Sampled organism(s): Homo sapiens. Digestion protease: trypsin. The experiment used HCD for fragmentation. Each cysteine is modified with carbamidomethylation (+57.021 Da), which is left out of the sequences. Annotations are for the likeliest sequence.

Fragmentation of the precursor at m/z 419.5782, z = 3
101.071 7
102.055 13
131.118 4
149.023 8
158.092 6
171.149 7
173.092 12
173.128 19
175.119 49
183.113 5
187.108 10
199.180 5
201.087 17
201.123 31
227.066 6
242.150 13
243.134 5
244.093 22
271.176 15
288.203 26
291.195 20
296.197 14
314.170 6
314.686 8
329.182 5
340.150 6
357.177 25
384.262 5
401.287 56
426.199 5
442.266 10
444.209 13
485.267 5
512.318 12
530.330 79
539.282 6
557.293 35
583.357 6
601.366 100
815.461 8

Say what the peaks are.
175.119 (y1 +R) | 288.203 (y2 +I) | 401.287 (y3 +L) | 530.330 (y4 +E) | 601.366 (y5 +A) | 815.461 (y7 +DV) | 201.123 (b2 +LS) | 442.266 (b4 +LQ) | 557.293 (b5 +D) | 158.092 (y1-NH3) | 271.176 (y2-NH3) | 384.262 (y3-NH3) | 512.318 (y4-H2O) | 583.357 (y5-H2O) | 183.113 (b2-H2O) | 296.197 (b3-H2O) | 539.282 (b5-H2O) | 173.128 (a2) | 173.092 (int. AE-CO) | 201.087 (int. AE) | 242.150 (int. LQ) | 243.134 (int. EL) | 244.093 (int. QD) | 314.170 (int. AEL) | 329.182 (int. SLQ) | 357.177 (int. LQD) | 444.209 (int. SLQD) | 101.071 (immonium Q) | 102.055 (immonium E)

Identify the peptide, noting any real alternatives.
{"LSLQDVAELIR": "99%"}

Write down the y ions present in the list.
y1, y2, y3, y4, y5 and y7.

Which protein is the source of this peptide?
NAD-dependent protein deacetylase sirtuin-3, mitochondrial (SIRT3, Q9NTG7), residues 123 to 133.